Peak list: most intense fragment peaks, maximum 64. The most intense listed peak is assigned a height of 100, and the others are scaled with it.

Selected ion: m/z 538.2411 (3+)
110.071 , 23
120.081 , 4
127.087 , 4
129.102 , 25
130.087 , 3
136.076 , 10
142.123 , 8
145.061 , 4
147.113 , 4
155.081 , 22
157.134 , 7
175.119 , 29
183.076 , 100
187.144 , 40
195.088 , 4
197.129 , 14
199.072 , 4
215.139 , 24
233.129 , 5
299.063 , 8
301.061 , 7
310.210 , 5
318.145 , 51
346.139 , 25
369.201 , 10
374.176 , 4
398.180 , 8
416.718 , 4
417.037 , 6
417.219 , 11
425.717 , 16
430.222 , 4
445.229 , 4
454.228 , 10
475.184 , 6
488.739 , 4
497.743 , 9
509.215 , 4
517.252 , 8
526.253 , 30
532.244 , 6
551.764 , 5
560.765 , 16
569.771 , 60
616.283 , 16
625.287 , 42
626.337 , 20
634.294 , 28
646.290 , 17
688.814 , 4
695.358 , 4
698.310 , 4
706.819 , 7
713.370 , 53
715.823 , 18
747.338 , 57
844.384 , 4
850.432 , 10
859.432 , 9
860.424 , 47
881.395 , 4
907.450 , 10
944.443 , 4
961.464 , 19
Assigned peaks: 175.119 y(1) +R, 369.201 y(3) +GH, 626.337 y(6) +SGL, 713.370 y(7) +S, 850.432 y(8) +H, 425.717 y(8)^2, 907.450 y(9) +G, 454.228 y(9)^2, 497.743 y(10)^2 +S, 526.253 y(11)^2 +G, 569.771 y(12)^2 +S, 634.294 y(13)^2 +E, 715.823 y(14)^2 +Y, 183.076 b(2) +(+27.99)-GP, 346.139 b(3) +Y, 475.184 b(4) +E, 233.129 y(4)-NH3^2, 695.358 y(7)-H2O, 416.718 y(8)-H2O^2, 488.739 y(10)-H2O^2, 517.252 y(11)-H2O^2, 560.765 y(12)-H2O^2, 625.287 y(13)-H2O^2, 706.819 y(14)-H2O^2, 155.081 a(2), 318.145 a(3), 532.244 prec-H2O^3, 145.061 internal SG, 195.088 internal GH, 110.071 imm(H), 136.076 imm(Y)
Top candidate: (+27.99)-GPYESGSGHSSGLGHR
Conf.: 80%

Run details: The sample derives from Homo sapiens. The digesting enzyme was trypsin. The spectra come from Orbitrap Exploris 480, and fragmentation was by HCD.